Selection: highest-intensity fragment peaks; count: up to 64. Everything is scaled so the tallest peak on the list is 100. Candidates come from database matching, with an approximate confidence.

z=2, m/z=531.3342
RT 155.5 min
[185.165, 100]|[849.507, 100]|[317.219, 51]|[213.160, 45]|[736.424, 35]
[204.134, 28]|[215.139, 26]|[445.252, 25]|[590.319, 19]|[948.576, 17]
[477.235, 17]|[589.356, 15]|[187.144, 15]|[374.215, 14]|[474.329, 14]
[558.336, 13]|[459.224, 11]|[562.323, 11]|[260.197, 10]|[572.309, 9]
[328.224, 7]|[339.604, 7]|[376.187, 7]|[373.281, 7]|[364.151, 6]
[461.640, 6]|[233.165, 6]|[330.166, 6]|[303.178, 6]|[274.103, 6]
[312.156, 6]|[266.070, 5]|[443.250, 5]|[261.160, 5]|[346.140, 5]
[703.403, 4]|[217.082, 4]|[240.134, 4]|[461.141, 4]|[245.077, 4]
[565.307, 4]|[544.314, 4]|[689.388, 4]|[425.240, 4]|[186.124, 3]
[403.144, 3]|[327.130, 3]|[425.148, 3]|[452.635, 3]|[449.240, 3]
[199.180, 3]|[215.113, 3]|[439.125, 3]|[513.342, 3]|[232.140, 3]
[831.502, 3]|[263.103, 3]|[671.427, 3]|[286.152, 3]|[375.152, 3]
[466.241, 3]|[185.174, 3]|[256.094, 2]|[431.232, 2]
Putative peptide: IVLFDTLIK - near certain
Modifications: none; Calculated monoisotopic mass: 1060.6532 Da; Explained intensity: 61%; Bond coverage: 7 of 8; Species: Chlorobaculum tepidum; Measured neutral mass: 1060.654 Da; Order not fixed by the main ion series: I8-K9
Ion assignments:
[185.165, 100] [a2]|[849.507, 100] [y7]|[317.219, 51] [n/a]|[213.160, 45] [b2]|[736.424, 35] [y6]
[204.134, 28] [n/a]|[215.139, 26] [internal-TL]|[445.252, 25] [n/a]|[590.319, 19] [n/a]|[948.576, 17] [y8]
[477.235, 17] [internal-LFDT]|[589.356, 15] [y5]|[187.144, 15] [internal-TL-28]|[374.215, 14] [n/a]|[474.329, 14] [y4]
[558.336, 13] [n/a]|[459.224, 11] [n/a]|[562.323, 11] [n/a]|[260.197, 10] [y2]|[572.309, 9] [n/a]
[328.224, 7] [internal-TLI]|[339.604, 7] [n/a]|[376.187, 7] [internal-LFD]|[373.281, 7] [y3]|[364.151, 6] [internal-FDT]
[461.640, 6] [n/a]|[233.165, 6] [internal-LF-28]|[330.166, 6] [internal-DTL]|[303.178, 6] [n/a]|[274.103, 6] [n/a]
[312.156, 6] [internal-DTL-18]|[266.070, 5] [n/a]|[443.250, 5] [internal-DTLI]|[261.160, 5] [internal-LF]|[346.140, 5] [internal-FDT-18]
[703.403, 4] [n/a]|[217.082, 4] [internal-DT]|[240.134, 4] [n/a]|[461.141, 4] [n/a]|[245.077, 4] [n/a]
[565.307, 4] [n/a]|[544.314, 4] [n/a]|[689.388, 4] [b6]|[425.240, 4] [n/a]|[186.124, 3] [n/a]
[403.144, 3] [n/a]|[327.130, 3] [n/a]|[425.148, 3] [n/a]|[452.635, 3] [n/a]|[449.240, 3] [n/a]
[199.180, 3] [n/a]|[215.113, 3] [n/a]|[439.125, 3] [n/a]|[513.342, 3] [n/a]|[232.140, 3] [n/a]
[831.502, 3] [y7-18]|[263.103, 3] [internal-FD]|[671.427, 3] [n/a]|[286.152, 3] [n/a]|[375.152, 3] [n/a]
[466.241, 3] [n/a]|[185.174, 3] [n/a]|[256.094, 2] [n/a]|[431.232, 2] [n/a]

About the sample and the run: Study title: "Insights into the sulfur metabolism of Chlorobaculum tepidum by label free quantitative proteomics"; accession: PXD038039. Source species: Chlorobaculum tepidum TLS. Proteins were digested with trypsin. These are HCD spectra.